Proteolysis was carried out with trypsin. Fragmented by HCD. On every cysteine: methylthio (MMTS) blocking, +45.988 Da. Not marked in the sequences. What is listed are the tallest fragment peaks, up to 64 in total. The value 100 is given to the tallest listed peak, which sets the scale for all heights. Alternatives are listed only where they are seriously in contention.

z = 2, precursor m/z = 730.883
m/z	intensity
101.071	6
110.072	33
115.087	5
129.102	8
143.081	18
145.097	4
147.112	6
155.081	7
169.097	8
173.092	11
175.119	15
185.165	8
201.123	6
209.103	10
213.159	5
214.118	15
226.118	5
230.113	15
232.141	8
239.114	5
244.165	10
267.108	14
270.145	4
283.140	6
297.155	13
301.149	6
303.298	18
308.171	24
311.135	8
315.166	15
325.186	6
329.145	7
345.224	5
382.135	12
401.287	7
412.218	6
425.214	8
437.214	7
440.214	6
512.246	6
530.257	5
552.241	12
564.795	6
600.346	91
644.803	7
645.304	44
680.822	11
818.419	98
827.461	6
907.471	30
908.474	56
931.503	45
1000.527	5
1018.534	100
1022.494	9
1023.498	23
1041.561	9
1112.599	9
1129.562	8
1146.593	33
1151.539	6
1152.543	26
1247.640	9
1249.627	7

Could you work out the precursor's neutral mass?
First m/z − 1.00728, then × 2: 1459.751 Da.

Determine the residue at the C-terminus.
R = arginine.

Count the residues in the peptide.
A total of 15 residues.

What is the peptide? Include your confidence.
AAATQSLSMPASLGR, probability 0.99

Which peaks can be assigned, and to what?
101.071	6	imm. Q
110.072	33	?
115.087	5	a2
129.102	8	?
143.081	18	b2
145.097	4	AT-CO internal
147.112	6	?
155.081	7	AT-H2O internal
169.097	8	PA internal
173.092	11	AT internal
175.119	15	y1
185.165	8	?
201.123	6	SL internal
209.103	10	?
213.159	5	?
214.118	15	b3
226.118	5	?
230.113	15	TQ internal
232.141	8	y2
239.114	5	?
244.165	10	?
267.108	14	?
270.145	4	?
283.140	6	ATQ-H2O internal
297.155	13	b4-H2O
301.149	6	ATQ internal
303.298	18	?
308.171	24	?
311.135	8	?
315.166	15	b4
325.186	6	?
329.145	7	?
345.224	5	y3
382.135	12	?
401.287	7	?
412.218	6	?
425.214	8	b5-H2O
437.214	7	?
440.214	6	?
512.246	6	b6-H2O
530.257	5	b6
552.241	12	?
564.795	6	y11-H2O 2+
600.346	91	y6
644.803	7	?
645.304	44	?
680.822	11	?
818.419	98	y8
827.461	6	?
907.471	30	?
908.474	56	?
931.503	45	y9
1000.527	5	y10-H2O
1018.534	100	y10
1022.494	9	?
1023.498	23	?
1041.561	9	?
1112.599	9	?
1129.562	8	y11-NH3
1146.593	33	y11
1151.539	6	?
1152.543	26	?
1247.640	9	y12
1249.627	7	?

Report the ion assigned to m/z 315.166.
The peak at m/z 315.166 belongs to b4, i.e. the first 4 residues (AAAT), charge 1+.

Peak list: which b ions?
b2, b3, b4 and b6.

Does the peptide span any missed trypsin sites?
Missed sites: 0.